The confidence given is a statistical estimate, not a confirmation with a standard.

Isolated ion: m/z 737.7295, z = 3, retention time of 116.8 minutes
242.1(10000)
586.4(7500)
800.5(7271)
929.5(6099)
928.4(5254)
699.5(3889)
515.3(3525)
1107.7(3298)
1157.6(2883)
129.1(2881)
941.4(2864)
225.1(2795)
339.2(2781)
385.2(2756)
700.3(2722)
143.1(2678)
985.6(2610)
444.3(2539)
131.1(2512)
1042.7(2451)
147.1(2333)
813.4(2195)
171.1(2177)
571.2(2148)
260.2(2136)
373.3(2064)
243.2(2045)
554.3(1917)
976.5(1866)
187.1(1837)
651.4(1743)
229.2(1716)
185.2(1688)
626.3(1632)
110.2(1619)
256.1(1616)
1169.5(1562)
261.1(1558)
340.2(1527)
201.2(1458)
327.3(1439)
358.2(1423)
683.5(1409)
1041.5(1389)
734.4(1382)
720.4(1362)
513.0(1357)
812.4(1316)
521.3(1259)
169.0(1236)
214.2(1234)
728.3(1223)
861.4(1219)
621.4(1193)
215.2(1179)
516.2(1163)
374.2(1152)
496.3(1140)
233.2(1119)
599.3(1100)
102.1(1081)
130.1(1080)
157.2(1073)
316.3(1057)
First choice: IQPSAEGEELDLETLAAALLK
Assignment confidence: very strong, 99%
Mods: none | Precursor mass error: -0.7 ppm | Backbone bonds with an ion: 16 of 20 | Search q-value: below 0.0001 | Precursor neutral mass: 2210.167 Da
Assignments:
242.1(10000) b2
586.4(7500) y6
800.5(7271) y8
929.5(6099) y9
928.4(5254) ?
699.5(3889) y7
515.3(3525) y5
1107.7(3298) ?
1157.6(2883) y11
129.1(2881) ?
941.4(2864) b9
225.1(2795) b2-NH3
339.2(2781) b3
385.2(2756) ?
700.3(2722) ?
143.1(2678) ?
985.6(2610) y19²⁺
444.3(2539) y4
131.1(2512) ?
1042.7(2451) y10
147.1(2333) y1
813.4(2195) b15²⁺
171.1(2177) ?
571.2(2148) ?
260.2(2136) y2
373.3(2064) y3
243.2(2045) ?
554.3(1917) ?
976.5(1866) b19²⁺ or y19-H2O²⁺
187.1(1837) y3²⁺
651.4(1743) ?
229.2(1716) ?
185.2(1688) ?
626.3(1632) b6
110.2(1619) ?
256.1(1616) ?
1169.5(1562) b11
261.1(1558) ?
340.2(1527) ?
201.2(1458) ?
327.3(1439) ?
358.2(1423) ?
683.5(1409) ?
1041.5(1389) ?
734.4(1382) ?
720.4(1362) ?
513.0(1357) ?
812.4(1316) b8
521.3(1259) ?
169.0(1236) ?
214.2(1234) ?
728.3(1223) ?
861.4(1219) ?
621.4(1193) ?
215.2(1179) ?
516.2(1163) y5+i
374.2(1152) ?
496.3(1140) ?
233.2(1119) ?
599.3(1100) ?
102.1(1081) ?
130.1(1080) ?
157.2(1073) ?
316.3(1057) ?

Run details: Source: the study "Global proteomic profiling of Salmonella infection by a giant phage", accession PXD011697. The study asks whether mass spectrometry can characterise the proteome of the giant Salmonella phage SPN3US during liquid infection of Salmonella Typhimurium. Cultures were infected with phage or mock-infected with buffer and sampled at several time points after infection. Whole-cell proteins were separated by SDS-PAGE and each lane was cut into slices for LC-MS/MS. Recorded for this sample: organism: Salmonella enterica serovar Typhimurium; material: cells; medium: M9CA medium with glucose. Proteins were proteolysed with trypsin. Measured on Orbitrap Fusion Lumos. MS2 resolution: low (0.5 m/z tolerance).